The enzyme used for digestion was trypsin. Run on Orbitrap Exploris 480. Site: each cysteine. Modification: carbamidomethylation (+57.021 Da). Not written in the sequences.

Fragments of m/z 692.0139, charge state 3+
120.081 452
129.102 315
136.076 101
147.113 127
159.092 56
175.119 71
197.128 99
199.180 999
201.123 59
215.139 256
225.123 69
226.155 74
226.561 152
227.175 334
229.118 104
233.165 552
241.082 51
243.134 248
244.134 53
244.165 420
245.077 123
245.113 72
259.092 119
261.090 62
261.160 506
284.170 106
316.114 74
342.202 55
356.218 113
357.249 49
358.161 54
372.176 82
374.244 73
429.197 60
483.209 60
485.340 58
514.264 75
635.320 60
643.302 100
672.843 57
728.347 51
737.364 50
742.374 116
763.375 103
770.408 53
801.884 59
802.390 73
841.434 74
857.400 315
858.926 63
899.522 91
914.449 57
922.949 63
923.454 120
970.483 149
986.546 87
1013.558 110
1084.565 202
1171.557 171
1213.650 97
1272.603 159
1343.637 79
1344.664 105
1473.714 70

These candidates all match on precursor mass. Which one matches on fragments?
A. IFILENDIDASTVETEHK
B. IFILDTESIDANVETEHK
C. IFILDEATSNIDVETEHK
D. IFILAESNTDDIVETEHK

C (IFILDEATSNIDVETEHK). Matching the b and y ions to the spectrum gives 7 for A, 7 for B, 12 for C and 8 for D.

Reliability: firm
Interpreted peaks:
120.08: imm F
129.10: y1-H2O+
147.11: y1+
233.17: a2+
261.16: b2+
284.17: y2+
316.11: internal DEA
342.20: internal ILD
358.16: internal LDE
374.24: b3+
429.20: internal LDEA
514.26: y4+
643.30: y5+
742.37: y6+
857.40: y7+
970.48: y8+
1171.56: y10+
1272.60: y11+
1343.64: y12+
Probably co-isolated: LIELEEMEANGELDKLPK (3+, m/z 691.02): b2+ 227.18, y2+ 244.17, b3+ 356.22, y3+ 357.25, y8+ 899.52, y9+ 1013.56, y13+ 1473.71